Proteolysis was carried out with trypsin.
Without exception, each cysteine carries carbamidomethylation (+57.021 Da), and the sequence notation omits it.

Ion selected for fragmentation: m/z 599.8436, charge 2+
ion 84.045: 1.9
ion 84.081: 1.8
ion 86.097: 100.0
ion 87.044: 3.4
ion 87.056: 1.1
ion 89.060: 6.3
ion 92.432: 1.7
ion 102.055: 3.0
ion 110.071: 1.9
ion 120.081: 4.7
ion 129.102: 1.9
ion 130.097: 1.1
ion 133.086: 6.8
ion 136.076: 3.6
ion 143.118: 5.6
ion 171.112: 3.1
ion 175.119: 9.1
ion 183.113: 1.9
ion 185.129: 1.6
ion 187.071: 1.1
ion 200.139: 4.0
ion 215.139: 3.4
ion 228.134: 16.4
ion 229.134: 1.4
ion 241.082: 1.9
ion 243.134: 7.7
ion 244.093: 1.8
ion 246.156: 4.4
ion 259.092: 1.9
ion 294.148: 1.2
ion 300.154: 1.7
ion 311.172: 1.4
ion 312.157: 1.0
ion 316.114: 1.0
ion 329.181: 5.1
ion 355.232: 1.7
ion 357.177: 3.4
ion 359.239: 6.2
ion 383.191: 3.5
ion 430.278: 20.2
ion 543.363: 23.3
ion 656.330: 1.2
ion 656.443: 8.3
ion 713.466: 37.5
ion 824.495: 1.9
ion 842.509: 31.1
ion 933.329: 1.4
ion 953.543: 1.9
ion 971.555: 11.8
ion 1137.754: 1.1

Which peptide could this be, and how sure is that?
GGLEEGLLALAR
Probability correct: 0.99

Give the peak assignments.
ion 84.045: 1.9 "Imm-E-H2O"
ion 84.081: 1.8 "n/a"
ion 86.097: 100.0 "Imm-L/I"
ion 87.044: 3.4 "n/a"
ion 87.056: 1.1 "a2+"
ion 89.060: 6.3 "n/a"
ion 92.432: 1.7 "n/a"
ion 102.055: 3.0 "Imm-E"
ion 110.071: 1.9 "n/a"
ion 120.081: 4.7 "n/a"
ion 129.102: 1.9 "n/a"
ion 130.097: 1.1 "n/a"
ion 133.086: 6.8 "n/a"
ion 136.076: 3.6 "n/a"
ion 143.118: 5.6 "GL-CO internal"
ion 171.112: 3.1 "GL internal"
ion 175.119: 9.1 "y1+"
ion 183.113: 1.9 "n/a"
ion 185.129: 1.6 "LA internal"
ion 187.071: 1.1 "EG internal"
ion 200.139: 4.0 "a3+"
ion 215.139: 3.4 "LE-CO internal"
ion 228.134: 16.4 "b3+"
ion 229.134: 1.4 "n/a"
ion 241.082: 1.9 "EE-H2O internal"
ion 243.134: 7.7 "LE internal"
ion 244.093: 1.8 "n/a"
ion 246.156: 4.4 "y2+"
ion 259.092: 1.9 "EE internal"
ion 294.148: 1.2 "n/a"
ion 300.154: 1.7 "GLE internal"
ion 311.172: 1.4 "n/a"
ion 312.157: 1.0 "n/a"
ion 316.114: 1.0 "EEG internal"
ion 329.181: 5.1 "a4+"
ion 355.232: 1.7 "GLLA internal"
ion 357.177: 3.4 "b4+"
ion 359.239: 6.2 "y3+"
ion 383.191: 3.5 "n/a"
ion 430.278: 20.2 "y4+"
ion 543.363: 23.3 "y5+"
ion 656.330: 1.2 "b7+"
ion 656.443: 8.3 "y6+"
ion 713.466: 37.5 "y7+"
ion 824.495: 1.9 "y8-H2O+"
ion 842.509: 31.1 "y8+"
ion 933.329: 1.4 "n/a"
ion 953.543: 1.9 "n/a"
ion 971.555: 11.8 "y9+"
ion 1137.754: 1.1 "n/a"